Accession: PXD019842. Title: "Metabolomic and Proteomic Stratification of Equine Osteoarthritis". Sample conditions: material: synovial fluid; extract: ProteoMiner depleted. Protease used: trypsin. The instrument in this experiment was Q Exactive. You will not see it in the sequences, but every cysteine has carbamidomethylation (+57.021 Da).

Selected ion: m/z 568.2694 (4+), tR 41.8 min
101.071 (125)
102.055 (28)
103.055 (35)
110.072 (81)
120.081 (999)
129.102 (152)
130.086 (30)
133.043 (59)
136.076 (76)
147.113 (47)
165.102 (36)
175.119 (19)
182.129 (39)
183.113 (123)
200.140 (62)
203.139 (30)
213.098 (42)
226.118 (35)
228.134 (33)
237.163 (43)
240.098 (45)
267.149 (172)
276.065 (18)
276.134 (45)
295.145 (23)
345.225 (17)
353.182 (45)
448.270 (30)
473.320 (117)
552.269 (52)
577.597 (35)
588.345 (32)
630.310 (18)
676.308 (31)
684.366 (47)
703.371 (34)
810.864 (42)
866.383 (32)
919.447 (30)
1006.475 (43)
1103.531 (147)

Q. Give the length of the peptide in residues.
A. Residue count: 19.

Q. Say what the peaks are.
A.
* 147.113 = y1
* 473.320 = y4
* 237.163 = y4++
* 588.345 = y5
* 703.371 = y6
* 919.447 = y8
* 1006.475 = y9
* 1103.531 = y10
* 552.269 = y10++
* 810.864 = y14++
* 295.145 = b2
* 676.308 = b11++
* 129.102 = y1-H2O
* 130.086 = y1-NH3
* 866.383 = y15-NH3++
* 267.149 = a2
* 200.140 = int. QV-CO
* 228.134 = int. QV
* 276.065 = int. DC
* 276.134 = int. FQ
* 101.071 = Q immonium
* 102.055 = E immonium
* 120.081 = F immonium
* 133.043 = C(cam) immonium

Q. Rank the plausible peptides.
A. FFQVQDCNKPSSEDDIRGK (0.99)